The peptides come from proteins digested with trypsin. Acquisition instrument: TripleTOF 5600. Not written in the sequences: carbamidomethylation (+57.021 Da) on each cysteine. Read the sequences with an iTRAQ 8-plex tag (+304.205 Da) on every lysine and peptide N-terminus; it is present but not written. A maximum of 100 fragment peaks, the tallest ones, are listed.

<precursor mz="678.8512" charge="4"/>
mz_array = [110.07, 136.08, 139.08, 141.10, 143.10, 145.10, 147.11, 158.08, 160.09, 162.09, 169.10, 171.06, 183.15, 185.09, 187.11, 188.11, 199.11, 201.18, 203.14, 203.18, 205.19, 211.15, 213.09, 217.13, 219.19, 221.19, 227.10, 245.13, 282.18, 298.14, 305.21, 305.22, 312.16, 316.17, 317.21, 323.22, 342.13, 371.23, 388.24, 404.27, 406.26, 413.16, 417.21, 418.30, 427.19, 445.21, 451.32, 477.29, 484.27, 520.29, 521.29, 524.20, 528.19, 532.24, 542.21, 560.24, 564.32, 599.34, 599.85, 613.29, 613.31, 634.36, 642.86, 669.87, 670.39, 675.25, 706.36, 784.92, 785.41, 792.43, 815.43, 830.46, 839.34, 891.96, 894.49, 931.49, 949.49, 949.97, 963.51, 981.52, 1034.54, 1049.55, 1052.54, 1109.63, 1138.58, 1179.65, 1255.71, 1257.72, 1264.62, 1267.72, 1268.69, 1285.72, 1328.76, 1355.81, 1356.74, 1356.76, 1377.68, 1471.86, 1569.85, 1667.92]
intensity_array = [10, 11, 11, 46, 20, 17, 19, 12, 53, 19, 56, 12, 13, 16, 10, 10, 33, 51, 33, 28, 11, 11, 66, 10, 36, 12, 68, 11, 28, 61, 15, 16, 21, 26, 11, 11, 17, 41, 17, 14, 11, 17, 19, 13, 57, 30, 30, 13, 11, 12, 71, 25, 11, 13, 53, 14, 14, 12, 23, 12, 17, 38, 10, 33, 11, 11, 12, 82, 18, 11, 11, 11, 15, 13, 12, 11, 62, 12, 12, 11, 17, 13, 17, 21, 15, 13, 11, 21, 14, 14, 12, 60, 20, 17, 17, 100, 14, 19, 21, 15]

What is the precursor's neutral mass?
2711.376 Da, from (m/z − 1.00728) × 4.

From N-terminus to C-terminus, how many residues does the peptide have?
Residues: 21.

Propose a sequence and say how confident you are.
TDKSSASAPDVDDPEAFPALA - 99%

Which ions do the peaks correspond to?
y2 203.14, internal PAL 282.18, internal PEA 298.14, internal PDV 312.16, internal AFP 316.17, internal DPE 342.13, y4 371.23, b1 406.26, internal DPEA 413.16, internal PDVD 427.19, internal PEAF 445.21, b3++ 477.29, b2 521.29, internal PDVDD 542.21, b5++ 564.32, b6++ 599.85, b7-H2O++ 634.36, b8-H2O++ 669.87, b10++ 784.92, y8 815.43, b12++ 891.96, b13++ 949.49, b5-H2O 1109.63, a7 1257.72, b7-H2O 1267.72, b7-NH3 1268.69, b7 1285.72, a8 1328.76, b8 1356.76, b11 1667.92

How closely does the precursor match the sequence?
Compared with the calculated m/z (678.8511), the error amounts to +0.2 ppm.

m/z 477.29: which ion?
At m/z 477.29: b3++, corresponding to the first 3 residues (TDK), charge 2+.

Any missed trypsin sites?
1 (after K3).